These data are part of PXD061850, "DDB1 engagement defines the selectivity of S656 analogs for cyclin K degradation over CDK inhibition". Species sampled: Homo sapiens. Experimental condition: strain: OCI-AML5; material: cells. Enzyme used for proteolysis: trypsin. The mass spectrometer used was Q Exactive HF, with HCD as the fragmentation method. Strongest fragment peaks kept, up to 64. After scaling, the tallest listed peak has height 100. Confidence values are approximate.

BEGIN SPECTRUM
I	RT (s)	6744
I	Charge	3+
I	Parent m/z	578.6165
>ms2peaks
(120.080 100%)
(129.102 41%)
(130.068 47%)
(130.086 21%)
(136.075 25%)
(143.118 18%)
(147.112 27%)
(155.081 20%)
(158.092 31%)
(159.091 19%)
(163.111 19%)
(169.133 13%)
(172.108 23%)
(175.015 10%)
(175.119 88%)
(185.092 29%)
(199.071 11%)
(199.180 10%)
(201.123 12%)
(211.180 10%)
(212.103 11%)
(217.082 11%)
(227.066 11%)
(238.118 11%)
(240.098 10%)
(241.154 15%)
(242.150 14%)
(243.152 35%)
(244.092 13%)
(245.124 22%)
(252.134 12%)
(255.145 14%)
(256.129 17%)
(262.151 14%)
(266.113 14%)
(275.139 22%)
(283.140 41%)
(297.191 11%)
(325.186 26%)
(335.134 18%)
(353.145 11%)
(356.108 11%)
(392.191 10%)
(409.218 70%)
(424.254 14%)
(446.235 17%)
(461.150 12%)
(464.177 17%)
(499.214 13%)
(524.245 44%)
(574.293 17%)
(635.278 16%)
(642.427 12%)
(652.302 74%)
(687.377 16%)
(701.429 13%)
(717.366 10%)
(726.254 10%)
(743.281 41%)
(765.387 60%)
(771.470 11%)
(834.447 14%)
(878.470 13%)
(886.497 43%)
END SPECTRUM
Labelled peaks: 120.080 [F immonium] | 155.081 [b1] | 158.092 [y1-NH3] | 175.119 [y1] | 199.071 [int(SE-H2O)] | 217.082 [int(SE)] | 242.150 [int(LQ)] | 244.092 [int(QD)] | 245.124 [y2-NH3] | 255.145 [a2] | 262.151 [y2] | 266.113 [b2-NH3] | 283.140 [b2] | 353.145 [b3-NH3] | 392.191 [y3-NH3] | 409.218 [y3] | 461.150 [int(SEED)] | 499.214 [b4] | 524.245 [y4] | 635.278 [y5-NH3] | 652.302 [y5] | 726.254 [b6-NH3] | 743.281 [b6] | 765.387 [y6] | 878.470 [y7]
Rank 1: [+26.0157]-QQSEEDLLLQDFSR
Assignment confidence: 90%
PTMs: an acetaldehyde adduct on the N-terminus
Theoretical neutral mass: 1732.8268 Da
Share of listed intensity explained: 52%
Backbone bonds with an ion: 11 of 13
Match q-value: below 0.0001
Neutral mass: 1732.828 Da
Order not shown by the fragments: S3-E4, E5-D6